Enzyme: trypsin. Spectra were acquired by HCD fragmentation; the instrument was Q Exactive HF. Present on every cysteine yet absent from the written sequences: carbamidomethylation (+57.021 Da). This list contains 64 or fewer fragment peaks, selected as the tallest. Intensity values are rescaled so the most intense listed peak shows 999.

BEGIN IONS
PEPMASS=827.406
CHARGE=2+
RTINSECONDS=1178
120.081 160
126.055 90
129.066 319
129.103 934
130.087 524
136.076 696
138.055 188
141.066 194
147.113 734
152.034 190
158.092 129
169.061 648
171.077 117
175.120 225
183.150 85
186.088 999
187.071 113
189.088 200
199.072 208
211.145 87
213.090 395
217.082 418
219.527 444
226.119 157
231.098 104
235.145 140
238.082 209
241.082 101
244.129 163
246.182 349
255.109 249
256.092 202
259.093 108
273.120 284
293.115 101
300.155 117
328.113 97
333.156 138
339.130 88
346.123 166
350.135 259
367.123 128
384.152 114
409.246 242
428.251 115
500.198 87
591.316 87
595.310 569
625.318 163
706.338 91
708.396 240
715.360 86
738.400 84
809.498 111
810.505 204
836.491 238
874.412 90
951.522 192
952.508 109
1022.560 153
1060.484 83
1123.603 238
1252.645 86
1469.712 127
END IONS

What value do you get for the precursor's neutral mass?
Applying (m/z − 1.00728) × 2 yields 1652.797 Da.

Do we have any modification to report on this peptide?
None to report.

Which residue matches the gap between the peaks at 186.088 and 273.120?
gap=87.032; residue=serine (S); residue mass=87.032

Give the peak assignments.
y1 147.113 | y2 246.182 | y3 409.246 | y5 595.310 | y6 708.396 | y7 836.491 | y8 951.522 | y9 1022.560 | y10 1123.603 | y11 1252.645 | b2 186.088 | b3 273.120 | y1-H2O 129.103 | y1-NH3 130.087 | b2-NH3 169.061 | b3-H2O 255.109 | b3-NH3 256.092 | b4-H2O 384.152 | a2 158.092 | int AD 187.071 | int SE-CO 189.088 | int SE-H2O 199.072 | int SE 217.082 | int ET 231.098 | int EE-H2O 241.082 | int DK 244.129 | int EE 259.093 | int EY 293.115 | int IGE 300.155 | int SEE-H2O 328.113 | int SEE 346.123 | int GEY 350.135 | int ADKI 428.251 | Y immonium 136.076

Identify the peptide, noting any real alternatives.
GQSEETADKIGEYVK
Conf.: high, 99%